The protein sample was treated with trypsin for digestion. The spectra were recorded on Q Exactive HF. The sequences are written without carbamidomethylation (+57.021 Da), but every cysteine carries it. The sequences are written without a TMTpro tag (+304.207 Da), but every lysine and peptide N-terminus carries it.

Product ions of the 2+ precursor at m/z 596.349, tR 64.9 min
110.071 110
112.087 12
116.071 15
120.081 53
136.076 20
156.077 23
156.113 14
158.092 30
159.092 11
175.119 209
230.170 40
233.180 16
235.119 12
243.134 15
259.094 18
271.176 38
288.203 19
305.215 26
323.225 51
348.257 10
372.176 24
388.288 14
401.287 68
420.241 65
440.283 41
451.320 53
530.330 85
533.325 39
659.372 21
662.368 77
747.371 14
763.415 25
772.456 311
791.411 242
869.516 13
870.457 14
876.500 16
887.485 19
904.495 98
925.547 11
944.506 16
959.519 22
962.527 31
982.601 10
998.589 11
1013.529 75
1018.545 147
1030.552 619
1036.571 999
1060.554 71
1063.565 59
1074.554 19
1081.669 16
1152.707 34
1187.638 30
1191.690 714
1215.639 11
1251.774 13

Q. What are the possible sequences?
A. DIEEIIR (prob. 99%)

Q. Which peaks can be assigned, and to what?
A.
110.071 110 unassigned
112.087 12 R-NH3 immonium
116.071 15 unassigned
120.081 53 unassigned
136.076 20 unassigned
156.077 23 unassigned
156.113 14 unassigned
158.092 30 y1-NH3
159.092 11 unassigned
175.119 209 y1
230.170 40 unassigned
233.180 16 unassigned
235.119 12 unassigned
243.134 15 unassigned
259.094 18 unassigned
271.176 38 y2-NH3
288.203 19 y2
305.215 26 cleaved tag
323.225 51 unassigned
348.257 10 unassigned
372.176 24 int. IEE
388.288 14 unassigned
401.287 68 y3
420.241 65 b1
440.283 41 unassigned
451.320 53 unassigned
530.330 85 y4
533.325 39 b2
659.372 21 y5
662.368 77 b3
747.371 14 unassigned
763.415 25 a4
772.456 311 y6
791.411 242 b4
869.516 13 unassigned
870.457 14 unassigned
876.500 16 a5
887.485 19 unassigned
904.495 98 b5
925.547 11 unassigned
944.506 16 unassigned
959.519 22 unassigned
962.527 31 unassigned
982.601 10 unassigned
998.589 11 unassigned
1013.529 75 unassigned
1018.545 147 unassigned
1030.552 619 unassigned
1036.571 999 unassigned
1060.554 71 unassigned
1063.565 59 unassigned
1074.554 19 unassigned
1081.669 16 unassigned
1152.707 34 unassigned
1187.638 30 unassigned
1191.690 714 precursor
1215.639 11 unassigned
1251.774 13 unassigned

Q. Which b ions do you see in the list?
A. b1, b2, b3, b4 and b5.